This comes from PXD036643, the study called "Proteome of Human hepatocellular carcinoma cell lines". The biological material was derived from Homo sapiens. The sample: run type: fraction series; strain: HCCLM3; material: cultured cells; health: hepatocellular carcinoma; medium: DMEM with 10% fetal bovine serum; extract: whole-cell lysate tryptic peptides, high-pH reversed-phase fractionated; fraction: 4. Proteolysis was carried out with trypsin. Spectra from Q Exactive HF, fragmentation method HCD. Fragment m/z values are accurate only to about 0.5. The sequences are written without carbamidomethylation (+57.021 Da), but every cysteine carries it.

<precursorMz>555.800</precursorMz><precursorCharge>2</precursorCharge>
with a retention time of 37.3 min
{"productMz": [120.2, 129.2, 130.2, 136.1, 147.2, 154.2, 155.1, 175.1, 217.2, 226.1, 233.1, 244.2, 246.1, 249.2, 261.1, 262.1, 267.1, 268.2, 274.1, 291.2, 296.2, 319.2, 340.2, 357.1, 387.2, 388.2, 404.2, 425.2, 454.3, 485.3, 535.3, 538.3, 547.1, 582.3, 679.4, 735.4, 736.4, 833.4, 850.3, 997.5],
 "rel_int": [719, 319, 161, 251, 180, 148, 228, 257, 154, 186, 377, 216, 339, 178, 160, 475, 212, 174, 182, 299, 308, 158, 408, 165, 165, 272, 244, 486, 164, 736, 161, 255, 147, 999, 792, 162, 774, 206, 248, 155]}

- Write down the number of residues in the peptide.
  Length: 12 residues.

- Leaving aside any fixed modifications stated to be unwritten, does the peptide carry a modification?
  Nope.

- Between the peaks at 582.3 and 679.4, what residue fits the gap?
  The interval measures 97.1 and matches proline (P), residue mass 97.1.

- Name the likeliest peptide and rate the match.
  GGFLGPPPPSGK
How sure: very high, 99%

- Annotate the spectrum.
  y1	147.2
y3	291.2
y4	388.2
y5	485.3
y6	582.3
y7	679.4
y7++	340.2
y8	736.4
y9++	425.2
b3	262.1
y3-NH3	274.1
b3-H2O	244.2
b4-H2O	357.1
a5	404.2
precursor-H2O++	547.1
immonium F	120.2

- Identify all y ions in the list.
  y1, y3, y4, y5, y6, y7, y8 and y9.

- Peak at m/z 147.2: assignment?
  That peak, m/z 147.2, is y1: the last residue (K), charge 1+.